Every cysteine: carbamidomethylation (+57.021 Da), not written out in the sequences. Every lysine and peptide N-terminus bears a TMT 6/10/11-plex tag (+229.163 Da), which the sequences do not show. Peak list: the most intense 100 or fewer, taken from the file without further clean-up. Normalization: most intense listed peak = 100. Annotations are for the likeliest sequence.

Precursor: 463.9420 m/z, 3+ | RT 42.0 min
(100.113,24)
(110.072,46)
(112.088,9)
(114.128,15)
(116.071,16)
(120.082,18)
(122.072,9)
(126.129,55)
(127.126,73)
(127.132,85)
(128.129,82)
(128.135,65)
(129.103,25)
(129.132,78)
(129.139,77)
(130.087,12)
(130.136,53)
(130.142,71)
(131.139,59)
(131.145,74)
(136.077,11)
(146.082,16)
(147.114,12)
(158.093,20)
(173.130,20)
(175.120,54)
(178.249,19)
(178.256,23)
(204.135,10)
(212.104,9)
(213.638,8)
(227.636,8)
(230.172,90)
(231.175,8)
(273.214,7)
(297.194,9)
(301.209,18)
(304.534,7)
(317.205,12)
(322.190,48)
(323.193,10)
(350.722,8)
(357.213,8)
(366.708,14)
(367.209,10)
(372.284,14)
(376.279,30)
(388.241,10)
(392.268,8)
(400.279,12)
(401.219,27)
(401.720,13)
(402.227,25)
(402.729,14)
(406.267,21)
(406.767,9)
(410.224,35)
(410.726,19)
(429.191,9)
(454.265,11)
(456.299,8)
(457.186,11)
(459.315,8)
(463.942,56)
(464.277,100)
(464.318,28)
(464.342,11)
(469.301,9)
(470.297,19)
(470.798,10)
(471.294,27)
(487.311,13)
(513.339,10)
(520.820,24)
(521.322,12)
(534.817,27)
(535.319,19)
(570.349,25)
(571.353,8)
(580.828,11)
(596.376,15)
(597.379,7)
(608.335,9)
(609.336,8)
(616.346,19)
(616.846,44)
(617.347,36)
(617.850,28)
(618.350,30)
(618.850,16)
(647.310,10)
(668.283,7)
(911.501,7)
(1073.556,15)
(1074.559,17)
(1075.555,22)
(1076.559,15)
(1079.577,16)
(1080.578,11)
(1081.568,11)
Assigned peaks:
y1	175.12
y2	322.19
b1	317.21
b2	454.27
b2 2+	227.64
b3 2+	406.27
b4 2+	470.30
b5 2+	534.82
y1-NH3	158.09
parent 3+	463.94
H immonium	110.07
R-NH3 immonium	112.09
F immonium	120.08
intact tag	230.17
reporter ion	126.13
reporter ion	127.13
reporter ion	127.13
reporter ion	128.13
reporter ion	128.14
reporter ion	129.13
reporter ion	129.14
reporter ion	130.14
reporter ion	130.14
reporter ion	131.14
reporter ion	131.15
intact tag 13C	231.18
y2 13C	323.19
b3 2+ 13C	406.77
b4 2+ 13C	470.80
b5 2+ 13C	535.32
Proposed peptide: SHKQEFR
ID confidence: near certain, 98%
Modifications: only the fixed ones
Elemental formula: C56[13C]8H102N16[15N]2O16
Calculated mass: 1388.7930 Da
Intensity explained: 52%
Bond coverage: 6 of 6
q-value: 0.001
Protein: ATP phosphoribosyltransferase regulatory subunit (hisZ, B8FP16)
Residues whose order the peaks leave open: none

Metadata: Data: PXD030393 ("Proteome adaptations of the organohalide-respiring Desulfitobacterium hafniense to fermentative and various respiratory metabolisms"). The sample was obtained from Desulfitobacterium hafniense DCB-2. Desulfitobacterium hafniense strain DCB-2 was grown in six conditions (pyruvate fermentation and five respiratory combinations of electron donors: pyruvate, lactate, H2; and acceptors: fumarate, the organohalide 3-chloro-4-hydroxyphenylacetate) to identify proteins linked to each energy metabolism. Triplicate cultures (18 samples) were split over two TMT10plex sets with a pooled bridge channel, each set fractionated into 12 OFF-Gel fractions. The sample: strain: DCB-2; material: cells; extract: OFF-Gel peptide fraction; fraction: 12. The proteins underwent trypsin digestion. Instrument: Orbitrap Fusion Lumos, HCD.